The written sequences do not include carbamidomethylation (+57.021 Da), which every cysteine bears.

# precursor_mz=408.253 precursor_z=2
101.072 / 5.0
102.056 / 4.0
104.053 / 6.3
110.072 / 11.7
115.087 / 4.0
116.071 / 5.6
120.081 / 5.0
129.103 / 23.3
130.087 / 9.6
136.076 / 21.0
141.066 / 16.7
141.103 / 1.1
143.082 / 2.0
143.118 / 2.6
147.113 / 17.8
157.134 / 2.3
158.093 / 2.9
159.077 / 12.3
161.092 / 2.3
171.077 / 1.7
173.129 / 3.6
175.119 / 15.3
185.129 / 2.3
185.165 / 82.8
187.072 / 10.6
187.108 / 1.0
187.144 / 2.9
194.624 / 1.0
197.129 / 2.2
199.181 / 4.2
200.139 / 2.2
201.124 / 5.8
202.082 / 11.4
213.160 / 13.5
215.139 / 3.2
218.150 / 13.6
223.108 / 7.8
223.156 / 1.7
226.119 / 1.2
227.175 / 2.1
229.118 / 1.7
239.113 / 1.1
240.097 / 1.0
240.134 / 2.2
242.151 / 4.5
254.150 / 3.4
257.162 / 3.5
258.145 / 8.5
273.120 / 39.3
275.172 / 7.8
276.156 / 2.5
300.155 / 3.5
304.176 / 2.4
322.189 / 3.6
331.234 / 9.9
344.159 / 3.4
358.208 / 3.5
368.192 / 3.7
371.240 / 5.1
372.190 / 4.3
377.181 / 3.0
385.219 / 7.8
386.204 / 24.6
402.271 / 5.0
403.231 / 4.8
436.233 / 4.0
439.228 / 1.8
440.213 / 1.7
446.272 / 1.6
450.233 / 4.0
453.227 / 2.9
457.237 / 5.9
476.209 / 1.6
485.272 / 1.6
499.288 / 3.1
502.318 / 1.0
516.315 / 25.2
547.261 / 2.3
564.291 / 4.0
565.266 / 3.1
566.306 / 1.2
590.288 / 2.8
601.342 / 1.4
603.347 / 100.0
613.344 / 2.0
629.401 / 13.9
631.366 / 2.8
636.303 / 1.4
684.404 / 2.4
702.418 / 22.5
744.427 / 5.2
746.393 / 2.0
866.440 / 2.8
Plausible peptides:
* LVSNALAK | 0.99
Mods: none
Calculated mass: 814.4913 Da
Share of listed intensity explained: 58%
Bonds covered: 7 of 7
Source protein: Guanine nucleotide-binding beta subunit-like protein (Tb11.02.2510, Q385S8)
Residues: 45-52
Species: Trypanosoma brucei
Stretches of unproven order: none
Ions assigned: 147.113 y1 | 218.150 y2 | 331.234 y3 | 402.271 y4 | 516.315 y5 | 603.347 y6 | 702.418 y7 | 213.160 b2 | 485.272 b5 | 129.103 y1-H2O | 130.087 y1-NH3 | 200.139 y2-H2O | 201.124 y2-NH3 | 499.288 y5-NH3 | 684.404 y7-H2O | 185.165 a2 | 157.134 internal AL-CO | 185.129 internal AL | 187.108 internal VS | 202.082 internal SN | 273.120 internal SNA | 372.190 internal VSNA | 386.204 internal SNAL

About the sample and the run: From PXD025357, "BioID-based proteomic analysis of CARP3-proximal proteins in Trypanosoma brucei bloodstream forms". The sample comes from Trypanosoma brucei. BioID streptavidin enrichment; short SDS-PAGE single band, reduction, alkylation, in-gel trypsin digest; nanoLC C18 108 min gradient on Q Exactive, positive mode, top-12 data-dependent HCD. Sample conditions: material: cells; time: bloodstream form. The digesting enzyme was trypsin. The experiment used Q Exactive as its mass spectrometer. Processing: isotope clusters collapsed and converted to charge 1; other peaks left as measured.